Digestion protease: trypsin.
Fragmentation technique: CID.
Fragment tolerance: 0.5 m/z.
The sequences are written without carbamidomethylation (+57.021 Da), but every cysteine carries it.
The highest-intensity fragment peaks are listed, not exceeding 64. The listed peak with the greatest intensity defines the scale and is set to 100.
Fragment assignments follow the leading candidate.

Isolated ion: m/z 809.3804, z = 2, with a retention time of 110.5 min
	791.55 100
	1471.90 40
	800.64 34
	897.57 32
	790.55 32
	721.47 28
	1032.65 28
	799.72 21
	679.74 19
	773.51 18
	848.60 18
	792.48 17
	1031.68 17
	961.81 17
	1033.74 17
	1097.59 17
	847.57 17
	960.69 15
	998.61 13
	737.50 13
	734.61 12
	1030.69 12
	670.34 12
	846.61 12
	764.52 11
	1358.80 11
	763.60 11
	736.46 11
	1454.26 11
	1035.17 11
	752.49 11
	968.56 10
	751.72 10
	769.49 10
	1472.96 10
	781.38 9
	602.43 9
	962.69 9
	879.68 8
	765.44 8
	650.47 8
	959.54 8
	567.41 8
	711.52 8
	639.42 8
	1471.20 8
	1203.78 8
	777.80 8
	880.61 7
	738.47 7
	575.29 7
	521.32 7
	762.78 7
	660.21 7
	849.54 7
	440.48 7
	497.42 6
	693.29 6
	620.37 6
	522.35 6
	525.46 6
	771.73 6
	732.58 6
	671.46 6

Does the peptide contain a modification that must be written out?
Modifications to report: none.

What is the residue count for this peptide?
The peptide is 14 residues long.

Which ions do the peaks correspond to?
ion	m/z
y5	650.47
y6 +A	721.47
y8 +NY	998.61
b6	620.37
b7 +N	734.61
b8 +Y	897.57
b9 +A	968.56
b10 +E	1097.59
b12 +NF	1358.80
b13 +I	1471.90
b6-H2O	602.43
prec-H2O(2+)	800.64
b13 13C	1472.96

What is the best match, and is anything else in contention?
1. VFQSSANYAENFIQ | 99%

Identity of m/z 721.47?
You are looking at y6 at m/z 721.47, which corresponds to the last 6 residues (AENFIQ), charge 1+.

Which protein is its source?
Phosphoglucomutase-1 (PGM1, P36871), residues 28 to 41.

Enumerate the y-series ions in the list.
y5, y6 and y8.